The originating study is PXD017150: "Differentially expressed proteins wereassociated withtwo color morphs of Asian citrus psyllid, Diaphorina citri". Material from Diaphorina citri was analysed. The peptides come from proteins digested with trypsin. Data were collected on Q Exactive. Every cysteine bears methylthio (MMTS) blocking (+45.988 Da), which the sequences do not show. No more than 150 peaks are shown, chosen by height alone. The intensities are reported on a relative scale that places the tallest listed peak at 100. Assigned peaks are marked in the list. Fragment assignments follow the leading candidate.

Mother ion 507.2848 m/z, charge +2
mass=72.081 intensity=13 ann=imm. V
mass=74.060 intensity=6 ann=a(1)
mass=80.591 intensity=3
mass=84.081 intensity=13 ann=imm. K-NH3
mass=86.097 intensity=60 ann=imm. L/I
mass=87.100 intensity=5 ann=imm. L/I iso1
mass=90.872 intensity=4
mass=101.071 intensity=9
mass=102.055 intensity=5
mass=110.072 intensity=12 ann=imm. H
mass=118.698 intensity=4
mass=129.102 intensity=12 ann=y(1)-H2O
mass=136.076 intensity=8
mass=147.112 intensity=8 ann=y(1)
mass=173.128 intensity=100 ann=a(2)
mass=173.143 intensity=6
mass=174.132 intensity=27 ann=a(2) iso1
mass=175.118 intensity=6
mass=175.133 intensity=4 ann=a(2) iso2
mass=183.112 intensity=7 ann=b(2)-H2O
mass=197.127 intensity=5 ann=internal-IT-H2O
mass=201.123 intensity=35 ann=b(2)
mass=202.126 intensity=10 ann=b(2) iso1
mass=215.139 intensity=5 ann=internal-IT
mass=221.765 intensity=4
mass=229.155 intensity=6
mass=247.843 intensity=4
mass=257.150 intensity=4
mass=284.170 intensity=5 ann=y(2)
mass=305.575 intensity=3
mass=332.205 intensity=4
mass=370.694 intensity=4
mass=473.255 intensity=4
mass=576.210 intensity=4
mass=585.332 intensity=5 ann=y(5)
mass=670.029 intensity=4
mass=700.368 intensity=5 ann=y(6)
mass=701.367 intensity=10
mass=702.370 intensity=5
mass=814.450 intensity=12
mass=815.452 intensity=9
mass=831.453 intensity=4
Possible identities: {"TVIDITSHK": "99%"}
Mods: none
Formula: C44H76N12O15
Calculated monoisotopic mass: 1012.5553 Da
Precursor error: -0.3 ppm
Intensity explained: 73%
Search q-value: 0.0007
Protein: Paramyosin, long form (LOC103508718, A0A3Q0IRX6)
Taxon: Diaphorina citri
Measured neutral mass: 1012.555 Da